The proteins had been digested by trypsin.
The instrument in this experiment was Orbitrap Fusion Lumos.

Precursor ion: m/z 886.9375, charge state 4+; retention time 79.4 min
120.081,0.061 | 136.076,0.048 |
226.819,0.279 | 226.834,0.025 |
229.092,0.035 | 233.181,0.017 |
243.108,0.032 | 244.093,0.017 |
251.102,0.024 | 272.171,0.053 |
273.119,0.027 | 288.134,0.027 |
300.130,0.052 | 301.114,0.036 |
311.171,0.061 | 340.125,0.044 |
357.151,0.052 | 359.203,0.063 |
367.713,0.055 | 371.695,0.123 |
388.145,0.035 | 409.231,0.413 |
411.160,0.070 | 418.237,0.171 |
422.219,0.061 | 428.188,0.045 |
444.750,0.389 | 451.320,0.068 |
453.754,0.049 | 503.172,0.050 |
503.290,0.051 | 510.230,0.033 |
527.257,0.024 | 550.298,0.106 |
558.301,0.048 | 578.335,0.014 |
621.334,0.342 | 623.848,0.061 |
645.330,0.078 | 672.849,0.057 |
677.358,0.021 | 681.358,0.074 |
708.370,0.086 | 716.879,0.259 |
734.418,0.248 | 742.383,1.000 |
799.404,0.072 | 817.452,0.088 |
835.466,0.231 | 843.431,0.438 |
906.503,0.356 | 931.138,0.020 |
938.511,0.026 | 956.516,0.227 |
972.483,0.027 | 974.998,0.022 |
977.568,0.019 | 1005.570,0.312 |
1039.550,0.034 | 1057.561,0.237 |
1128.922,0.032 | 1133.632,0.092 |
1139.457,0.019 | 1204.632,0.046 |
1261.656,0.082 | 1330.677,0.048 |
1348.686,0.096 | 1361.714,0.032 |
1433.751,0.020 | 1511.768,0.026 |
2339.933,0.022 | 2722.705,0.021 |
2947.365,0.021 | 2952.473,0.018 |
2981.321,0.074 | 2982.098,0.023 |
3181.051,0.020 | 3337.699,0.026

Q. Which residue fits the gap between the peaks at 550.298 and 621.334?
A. They sit 71.036 apart, and that matches alanine (A) (residue mass 71.037).

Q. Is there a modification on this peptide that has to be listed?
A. Yes. On the peptide: a TMTpro tag on the N-terminus.

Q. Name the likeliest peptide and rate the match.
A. [TMTpro]-MNALTAVQNNAVDSGQDYSGFTLTPSAQSPR (confidence 0.99)

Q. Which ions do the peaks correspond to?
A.
* 272.17 = y2
* 359.20 = y3
* 558.30 = y5
* 645.33 = y6
* 742.38 = y7
* 371.70 = y7^2+
* 843.43 = y8
* 422.22 = y8^2+
* 956.52 = y9
* 1057.56 = y10
* 1204.63 = y11
* 1261.66 = y12
* 1348.69 = y13
* 550.30 = b2
* 621.33 = b3
* 734.42 = b4
* 835.47 = b5
* 906.50 = b6
* 1005.57 = b7
* 1133.63 = b8
* 1361.71 = b10
* 938.51 = y9-H2O
* 1039.55 = y10-H2O
* 1330.68 = y13-H2O
* 817.45 = b5-H2O
* 229.09 = internal NN
* 243.11 = internal QN
* 244.09 = internal QD
* 251.10 = internal YS
* 273.12 = internal SGQ
* 300.13 = internal NNA
* 301.11 = internal GQD
* 357.15 = internal QNN
* 388.15 = internal DSGQ
* 428.19 = internal QNNA
* 120.08 = immonium F
* 136.08 = immonium Y

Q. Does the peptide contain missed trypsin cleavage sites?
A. None.